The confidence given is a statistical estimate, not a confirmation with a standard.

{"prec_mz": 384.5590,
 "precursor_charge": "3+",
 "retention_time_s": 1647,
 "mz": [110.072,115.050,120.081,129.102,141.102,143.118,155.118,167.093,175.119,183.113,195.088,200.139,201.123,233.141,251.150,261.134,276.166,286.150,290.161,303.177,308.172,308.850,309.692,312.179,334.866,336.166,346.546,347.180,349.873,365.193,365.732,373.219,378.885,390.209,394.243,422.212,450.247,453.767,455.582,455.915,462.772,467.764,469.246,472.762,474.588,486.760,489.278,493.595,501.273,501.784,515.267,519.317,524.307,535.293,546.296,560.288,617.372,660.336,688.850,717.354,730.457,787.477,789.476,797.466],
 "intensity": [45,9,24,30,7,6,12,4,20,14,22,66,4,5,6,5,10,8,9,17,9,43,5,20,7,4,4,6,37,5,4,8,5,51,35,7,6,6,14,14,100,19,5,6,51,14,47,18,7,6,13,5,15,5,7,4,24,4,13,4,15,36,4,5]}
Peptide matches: {"NIHGLKVNTR": 0.99}
PTMs: none
Theoretical neutral mass: 1150.6571 Da
Precursor neutral mass: 1150.655 Da
Peak assignments: 110.072 H immonium, 167.093 HG-CO internal, 175.119 y1, 195.088 HG internal, 200.139 a2, 251.150 IH internal, 276.166 y2, 308.172 IHG internal, 308.850 y8³⁺, 346.546 y9³⁺, 347.180 b3-H2O, 365.193 b3, 365.732 y6²⁺, 373.219 b7-NH3²⁺, 378.885 parent-NH3³⁺, 390.209 y3, 394.243 y7²⁺, 422.212 b4, 453.767 y8-H2O²⁺, 462.772 y8²⁺, 489.278 y4, 519.317 y9²⁺, 535.293 b5, 617.372 y5, 730.457 y6, 787.477 y7

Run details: Organism(s): Homo sapiens. The peptides come from proteins digested with trypsin. Fragmentation technique: HCD.